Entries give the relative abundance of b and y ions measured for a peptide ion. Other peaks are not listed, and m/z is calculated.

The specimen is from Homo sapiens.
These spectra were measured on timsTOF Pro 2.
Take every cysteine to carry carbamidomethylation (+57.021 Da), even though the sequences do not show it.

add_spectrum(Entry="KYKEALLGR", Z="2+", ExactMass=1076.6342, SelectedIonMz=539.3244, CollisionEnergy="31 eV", mz=[292.1656, 345.2245, 458.3085, 529.3456, 620.3402, 658.3882, 733.4243, 786.4832, 949.5466], intensity=[57.0, 17.2, 75.8, 51.6, 53.1, 57.8, 50.8, 60.2, 100.0], label=["b2", "y3", "y4", "y5", "b5", "y6", "b6", "y7", "y8"])

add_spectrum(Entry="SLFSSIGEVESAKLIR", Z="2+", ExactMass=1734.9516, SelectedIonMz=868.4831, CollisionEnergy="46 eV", mz=[348.1918, 401.2871, 435.2238, 522.2559, 529.3820, 600.4191, 635.3399, 687.4512, 816.4938, 821.4039, 915.5622, 920.4724, 1044.6047, 1049.5150, 1101.6262, 1214.7103, 1301.7423, 1388.7744, 1535.8428, 1561.8472], intensity=[66.7, 43.8, 66.0, 77.8, 37.5, 32.6, 43.1, 97.2, 31.2, 19.4, 37.5, 59.7, 55.6, 41.7, 100.0, 38.9, 39.6, 46.5, 45.8, 37.5], label=["b3", "y3", "b4", "b5", "y4", "y5", "b6", "y6", "y7", "b8", "y8", "b9", "y9", "b10", "y10", "y11", "y12", "y13", "y14", "b15"])

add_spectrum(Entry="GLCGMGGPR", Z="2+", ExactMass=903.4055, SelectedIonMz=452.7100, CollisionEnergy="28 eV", mz=[272.1717, 329.1932, 386.2146, 388.1649, 517.2551, 574.2766, 576.2269, 734.3073], intensity=[24.0, 26.6, 19.5, 17.2, 38.2, 89.4, 12.1, 100.0], label=["y2", "y3", "y4", "b4", "y5", "y6", "b6", "y7"])

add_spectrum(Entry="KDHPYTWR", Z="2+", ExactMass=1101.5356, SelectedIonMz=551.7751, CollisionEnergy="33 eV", mz=[244.1292, 361.1983, 381.1881, 462.2459, 478.2408, 625.3093, 641.3042, 722.3621, 859.4210, 928.4312, 974.4479], intensity=[34.0, 64.2, 78.8, 44.8, 26.9, 34.0, 18.9, 100.0, 42.5, 15.6, 39.6], label=["b2", "y2", "b3", "y3", "b4", "y4", "b5", "y5", "y6", "b7", "y7"])

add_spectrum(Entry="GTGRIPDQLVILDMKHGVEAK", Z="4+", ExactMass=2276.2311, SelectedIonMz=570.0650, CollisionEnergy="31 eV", mz=[347.1925, 372.1990, 413.2143, 446.2609, 450.2420, 485.2831, 503.2824, 507.7555, 564.2975, 620.8395, 640.3413, 670.3738, 697.3628, 768.4363, 825.4213, 899.4767, 938.5054, 1037.5739, 1127.5878, 1150.6578, 1240.6719], intensity=[40.3, 47.2, 49.0, 62.9, 45.3, 44.0, 15.7, 71.0, 47.8, 100.0, 14.5, 48.4, 61.6, 78.6, 56.6, 65.4, 44.0, 35.8, 46.5, 26.4, 25.1], label=["y3", "b4", "b8++", "y4", "y8++", "b5", "y5", "y9++", "y10++", "y11++", "y6", "y12++", "b7", "y7", "b8", "y8", "b9", "b10", "y10", "b11", "y11"])

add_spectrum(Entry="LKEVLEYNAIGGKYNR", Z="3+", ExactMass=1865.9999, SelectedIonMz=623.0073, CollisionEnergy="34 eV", mz=[242.1863, 347.6852, 371.2289, 439.7458, 452.2252, 470.2973, 578.2989, 580.3202, 637.3416, 642.8202, 694.3631, 699.3622, 748.8964, 807.4471, 813.4177, 846.9514, 875.4873, 877.4652, 878.4843, 989.5302, 992.5272, 1060.5674, 1155.5906, 1173.6514, 1284.6332], intensity=[41.2, 76.4, 73.6, 52.2, 26.4, 28.0, 16.5, 33.5, 37.9, 60.4, 100.0, 85.2, 35.2, 84.6, 43.9, 45.6, 52.7, 63.2, 45.0, 53.3, 40.6, 36.8, 17.0, 19.8, 14.8], label=["b2", "y6++", "b3", "y8++", "y3", "b4", "y10++", "y4", "y5", "y11++", "y6", "y12++", "y13++", "y7", "y14++", "b15++", "b7", "y15++", "y8", "b8", "y9", "b9", "y10", "b10", "y11"])

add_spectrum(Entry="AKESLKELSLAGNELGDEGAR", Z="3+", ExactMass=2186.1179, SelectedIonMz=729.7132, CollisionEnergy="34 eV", mz=[303.1775, 329.1819, 416.2140, 432.2201, 480.7227, 493.7795, 509.2334, 529.2980, 544.7520, 547.2471, 550.3215, 585.8401, 601.2940, 604.2686, 614.3508, 657.3930, 671.3723, 717.3526, 735.8936, 786.4356, 792.4356, 829.9208, 846.3952, 878.4598, 899.5197, 942.9811, 960.4381, 986.5517, 994.5002, 1017.4596, 1088.4967, 1099.6357, 1170.6729, 1201.5808, 1227.6943, 1288.6128], intensity=[15.8, 28.1, 36.5, 35.6, 24.7, 31.3, 24.4, 24.1, 28.4, 15.8, 32.2, 23.3, 37.6, 100.0, 42.5, 31.0, 52.0, 61.2, 44.0, 12.1, 25.0, 23.6, 31.9, 27.6, 14.7, 14.9, 17.2, 29.6, 32.5, 46.6, 14.9, 38.5, 11.8, 16.4, 13.2, 11.2], label=["y3", "b3", "b4", "y4", "y9++", "b9++", "y10++", "b5", "y11++", "y5", "b10++", "b11++", "y12++", "y6", "b12++", "b6", "b13++", "y7", "b14++", "b7", "b15++", "y16++", "y8", "b17++", "b8", "b18++", "y9", "b9", "y19++", "y10", "y11", "b10", "b11", "y12", "b12", "y13"])

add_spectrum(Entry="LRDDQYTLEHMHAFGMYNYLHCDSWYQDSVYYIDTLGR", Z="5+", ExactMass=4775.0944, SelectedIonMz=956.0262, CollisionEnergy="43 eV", mz=[446.2722, 561.2991, 674.3832, 770.3541, 805.8726, 837.4465, 1000.5098, 1186.6102], intensity=[72.9, 51.4, 57.0, 100.0, 100.0, 72.9, 92.5, 36.5], label=["y4", "y5", "y6", "b12++", "b13++", "y7", "y8", "y10"])

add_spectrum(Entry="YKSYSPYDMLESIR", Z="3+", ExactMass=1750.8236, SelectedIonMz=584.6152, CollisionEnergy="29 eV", mz=[288.2030, 292.1656, 375.2350, 432.2182, 502.7216, 504.2776, 562.2762, 568.2419, 605.7922, 617.3617, 624.7839, 629.2930, 726.3457, 748.4022, 794.8875, 863.4291, 889.4091, 1004.4360, 1026.4924, 1123.5452, 1135.4764, 1248.5605], intensity=[23.7, 26.7, 80.9, 18.3, 25.2, 100.0, 30.5, 35.1, 39.7, 44.7, 27.1, 17.6, 26.7, 25.2, 33.6, 65.3, 26.7, 11.5, 27.9, 12.6, 9.9, 23.3], label=["y2", "b2", "y3", "y7++", "b8++", "y4", "y9++", "b9++", "y10++", "y5", "b10++", "b5", "b6", "y6", "y13++", "y7", "b7", "b8", "y8", "y9", "b9", "b10"])

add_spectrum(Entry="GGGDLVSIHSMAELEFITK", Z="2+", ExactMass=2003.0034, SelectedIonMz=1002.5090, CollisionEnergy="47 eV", mz=[361.2445, 499.2511, 508.3130, 586.2831, 637.3555, 836.4261, 879.4822, 923.4581, 950.5193, 1054.4987, 1081.5598, 1168.5918, 1305.6508, 1367.6624, 1496.7050, 1505.7668], intensity=[11.8, 76.3, 51.3, 27.6, 75.0, 100.0, 77.6, 65.8, 34.2, 57.9, 13.2, 13.2, 71.0, 36.8, 48.7, 76.3], label=["y3", "b6", "y4", "b7", "y5", "b9", "y7", "b10", "y8", "b11", "y9", "y10", "y11", "b14", "b15", "y13"])